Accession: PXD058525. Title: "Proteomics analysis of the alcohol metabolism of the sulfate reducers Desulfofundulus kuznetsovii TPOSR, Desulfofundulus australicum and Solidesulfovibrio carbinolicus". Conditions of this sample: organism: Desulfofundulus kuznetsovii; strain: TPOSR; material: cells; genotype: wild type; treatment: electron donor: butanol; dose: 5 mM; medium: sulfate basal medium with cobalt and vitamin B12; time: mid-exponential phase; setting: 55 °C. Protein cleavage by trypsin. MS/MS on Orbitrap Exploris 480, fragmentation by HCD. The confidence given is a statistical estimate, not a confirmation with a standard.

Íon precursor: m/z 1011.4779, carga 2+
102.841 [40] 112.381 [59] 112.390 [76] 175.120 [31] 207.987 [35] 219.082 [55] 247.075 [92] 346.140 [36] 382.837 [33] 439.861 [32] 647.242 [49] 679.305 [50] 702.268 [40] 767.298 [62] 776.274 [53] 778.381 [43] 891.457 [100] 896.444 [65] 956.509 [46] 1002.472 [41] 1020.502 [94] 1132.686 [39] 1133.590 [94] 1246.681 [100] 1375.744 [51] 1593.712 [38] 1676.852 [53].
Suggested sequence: DMVDDAELLELVEM[Oxidation]EVR (99%)
Error: +3.9 ppm
Explained intensity: 59%
Bonds covered: 10 of 16
Protein match: Elongation factor Tu (tuf, A0A1M6M036)
Location: 139-155
Order taken from the database: D1-M2, D4-A6, E13-V16
Explained peaks:
102.841 [40] [unknown] 112.381 [59] [unknown] 112.390 [76] [unknown] 175.120 [31] [y1] 207.987 [35] [unknown] 219.082 [55] [a2] 247.075 [92] [b2] 346.140 [36] [b3] 382.837 [33] [unknown] 439.861 [32] [unknown] 647.242 [49] [b6] 679.305 [50] [y5] 702.268 [40] [unknown] 767.298 [62] [unknown] 776.274 [53] [b7] 778.381 [43] [y6] 891.457 [100] [y7] 896.444 [65] [unknown] 956.509 [46] [y8-CH4SO] 1002.472 [41] [p-H2O^2] 1020.502 [94] [y8] 1132.686 [39] [unknown] 1133.590 [94] [y9] 1246.681 [100] [y10] 1375.744 [51] [unknown] 1593.712 [38] [unknown] 1676.852 [53] [unknown].